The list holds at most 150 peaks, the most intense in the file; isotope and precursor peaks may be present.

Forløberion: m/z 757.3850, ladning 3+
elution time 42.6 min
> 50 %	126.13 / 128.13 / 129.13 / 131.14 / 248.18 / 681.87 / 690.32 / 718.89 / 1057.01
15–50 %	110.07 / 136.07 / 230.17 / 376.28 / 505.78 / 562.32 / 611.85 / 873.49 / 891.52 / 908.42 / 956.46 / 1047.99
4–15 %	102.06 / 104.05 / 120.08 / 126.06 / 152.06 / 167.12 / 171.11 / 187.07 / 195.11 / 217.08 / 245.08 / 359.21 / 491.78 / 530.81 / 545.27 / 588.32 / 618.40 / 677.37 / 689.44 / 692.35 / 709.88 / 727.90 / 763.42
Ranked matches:
1) (+229.16)-EGEFSEAREDMAALEK(+229.16)	secure, 99%
Modifications: a TMT 6/10/11-plex tag on the N-terminus and a TMT 6/10/11-plex tag on K16; Calculated monoisotopic mass: 2269.1302 Da; Mass error: +1.3 ppm; Share of listed intensity explained: 49%; Bond coverage: 8 of 15; Measured neutral mass: 2269.133 Da; Cleavage: one end was not made by the enzyme
Interpreted peaks: [(131.14, "reporter ion"), (128.13, "reporter ion"), (126.13, "reporter ion"), (129.13, "reporter ion"), (690.32, "b10^2"), (681.87, "y10^2"), (230.17, "tag ion"), (376.28, "y1"), (956.46, "y15^2"), (891.52, "y6"), (908.42, "b6"), (102.06, "E immonium"), (689.44, "y4"), (120.08, "F immonium"), (618.40, "y3"), (545.27, "b3"), (359.21, "b1"), (692.35, "b4"), (104.05, "M immonium")]

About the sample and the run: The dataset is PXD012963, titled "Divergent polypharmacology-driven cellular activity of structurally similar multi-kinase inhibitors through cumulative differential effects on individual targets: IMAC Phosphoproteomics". Species: Homo sapiens. Experimental condition: strain: NCI-H1155; material: cells; health: lung cancer cell line; dose: 1 µM; time: 3 h; extract: IMAC phosphopeptide enrichment; tmt channels: DMSO vehicle, foretinib, cabozantinib (duplicates each). The proteins were cleaved with trypsin. Which instrument? Q Exactive.